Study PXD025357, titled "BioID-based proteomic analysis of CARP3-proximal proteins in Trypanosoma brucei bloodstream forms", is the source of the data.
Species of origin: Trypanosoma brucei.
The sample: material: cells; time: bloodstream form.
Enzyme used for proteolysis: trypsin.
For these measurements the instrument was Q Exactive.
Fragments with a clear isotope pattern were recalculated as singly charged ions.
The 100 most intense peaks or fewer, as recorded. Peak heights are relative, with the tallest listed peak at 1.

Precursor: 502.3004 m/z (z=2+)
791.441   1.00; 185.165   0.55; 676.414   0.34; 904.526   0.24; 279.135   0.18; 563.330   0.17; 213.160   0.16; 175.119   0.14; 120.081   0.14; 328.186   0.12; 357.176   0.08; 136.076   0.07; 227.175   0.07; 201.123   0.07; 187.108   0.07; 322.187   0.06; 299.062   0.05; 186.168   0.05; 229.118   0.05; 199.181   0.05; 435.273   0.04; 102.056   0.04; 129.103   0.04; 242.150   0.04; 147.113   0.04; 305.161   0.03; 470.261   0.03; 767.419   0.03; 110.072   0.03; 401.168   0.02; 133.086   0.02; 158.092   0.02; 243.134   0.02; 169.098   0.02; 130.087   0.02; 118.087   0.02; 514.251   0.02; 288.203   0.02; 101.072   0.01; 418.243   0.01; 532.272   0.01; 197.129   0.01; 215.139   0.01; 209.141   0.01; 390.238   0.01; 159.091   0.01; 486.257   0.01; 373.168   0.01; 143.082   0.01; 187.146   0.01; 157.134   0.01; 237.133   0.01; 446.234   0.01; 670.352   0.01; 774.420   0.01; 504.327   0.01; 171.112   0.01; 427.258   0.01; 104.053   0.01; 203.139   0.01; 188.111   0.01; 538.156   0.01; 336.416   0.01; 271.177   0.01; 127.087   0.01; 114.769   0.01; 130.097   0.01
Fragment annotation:
101.07,imm(Q)
120.08,imm(F)
158.09,y1-17
175.12,y1
185.17,a2
186.17,a2 M+1
201.12,internal LD-28
213.16,b2
229.12,internal LD
242.15,internal IQ
305.16,y2-17
322.19,y2
328.19,b3
357.18,internal DIQ
418.24,y3-17
435.27,y3
470.26,internal LDIQ
563.33,y4
676.41,y5
774.42,y6-17
791.44,y6
904.53,y7
First choice: VLDIQLFR
Assignment confidence: 0.99
PTMs: none
Elemental formula: C47H78N12O12
Calculated mass: 1002.5862 Da
Matched intensity: 76%
Cleavages seen: 7 of 7
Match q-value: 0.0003
Source protein: serine--tRNA ligase (Tb11.02.5020, Q384V4)
Residues: 2-9
Taxon: Trypanosoma brucei
Stretches of unproven order: none